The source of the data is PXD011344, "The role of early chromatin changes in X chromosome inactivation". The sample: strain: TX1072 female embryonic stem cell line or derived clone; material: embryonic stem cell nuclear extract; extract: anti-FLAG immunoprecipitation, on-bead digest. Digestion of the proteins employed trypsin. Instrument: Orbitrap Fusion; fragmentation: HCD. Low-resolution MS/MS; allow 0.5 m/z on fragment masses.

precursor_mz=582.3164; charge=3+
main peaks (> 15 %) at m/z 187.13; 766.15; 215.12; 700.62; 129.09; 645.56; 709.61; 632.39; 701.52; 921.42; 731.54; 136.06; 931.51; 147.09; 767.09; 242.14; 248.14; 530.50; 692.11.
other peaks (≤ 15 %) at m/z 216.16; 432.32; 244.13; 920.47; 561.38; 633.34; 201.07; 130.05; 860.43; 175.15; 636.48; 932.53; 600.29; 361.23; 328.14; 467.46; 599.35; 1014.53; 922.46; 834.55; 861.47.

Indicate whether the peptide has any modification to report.
Negative.

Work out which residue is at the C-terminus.
The residue is lysine (K).

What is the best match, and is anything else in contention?
DVLQTEKAEVAEALTK
Match confidence: high, 99%
Other contenders: n/a

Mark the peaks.
129.09 is y1-H2O; 147.09 is y1; 187.13 is a2; 215.12 is b2; 248.14 is y2; 328.14 is b3; 361.23 is y3; 432.32 is y4; 530.50 is y10^2; 561.38 is y5; 632.39 is y6; 633.34 is y6 iso1; 636.48 is y12-H2O^2; 645.56 is y12^2; 700.62 is y13-H2O^2; 709.61 is y13^2; 731.54 is y7; 766.15 is y14^2; 860.43 is y8; 861.47 is y8 iso1; 931.51 is y9; 932.53 is y9 iso1; 1014.53 is b9